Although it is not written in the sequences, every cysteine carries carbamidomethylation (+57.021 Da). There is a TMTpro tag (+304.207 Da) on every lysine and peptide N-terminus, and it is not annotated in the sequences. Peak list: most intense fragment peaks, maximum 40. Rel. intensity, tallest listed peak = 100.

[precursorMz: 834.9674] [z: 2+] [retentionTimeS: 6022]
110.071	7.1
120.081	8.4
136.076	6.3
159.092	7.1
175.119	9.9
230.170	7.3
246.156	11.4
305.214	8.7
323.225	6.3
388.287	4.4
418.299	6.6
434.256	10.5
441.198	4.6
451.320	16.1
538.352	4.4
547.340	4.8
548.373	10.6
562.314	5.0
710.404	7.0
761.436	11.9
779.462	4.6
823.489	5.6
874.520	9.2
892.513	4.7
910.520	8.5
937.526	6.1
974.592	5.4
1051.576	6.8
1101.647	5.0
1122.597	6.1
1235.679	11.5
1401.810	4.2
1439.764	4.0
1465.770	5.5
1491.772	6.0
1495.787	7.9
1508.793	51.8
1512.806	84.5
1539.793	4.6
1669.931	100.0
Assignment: ELYLSWVVEAR
Probability: 99%
Chemical formula: C72[13C]7H122N16[15N]2O21; Bonds covered: 7 of 10; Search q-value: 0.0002; Protein: NADPH--cytochrome P450 reductase (Por, P00388); Location: 414-424; Taxon: Rattus norvegicus; Order not fixed by the main ion series: W6-E9
Fragment matches: {"imm(Y)": 136.076, "imm(W)": 159.092, "y1": 175.119, "y2": 246.156, "cleaved tag": 305.214, "b1": 434.256, "b2": 547.340, "b3": 710.404, "b4": 823.489, "b5-18": 892.513, "b5": 910.520, "y9": 1122.597, "y10": 1235.679}

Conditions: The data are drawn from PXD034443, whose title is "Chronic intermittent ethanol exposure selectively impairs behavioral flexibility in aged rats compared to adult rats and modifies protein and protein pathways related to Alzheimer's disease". Biological source: Rattus norvegicus. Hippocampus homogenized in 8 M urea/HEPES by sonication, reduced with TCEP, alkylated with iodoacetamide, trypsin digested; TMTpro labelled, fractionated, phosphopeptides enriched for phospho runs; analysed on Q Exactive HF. Conditions of this sample: material: hippocampus; time: young adult (8 weeks old at start); tmt mix: ethanol gavage and water gavage rats; fraction: 8. Digestion protease: trypsin. Analysis was carried out on Q Exactive HF.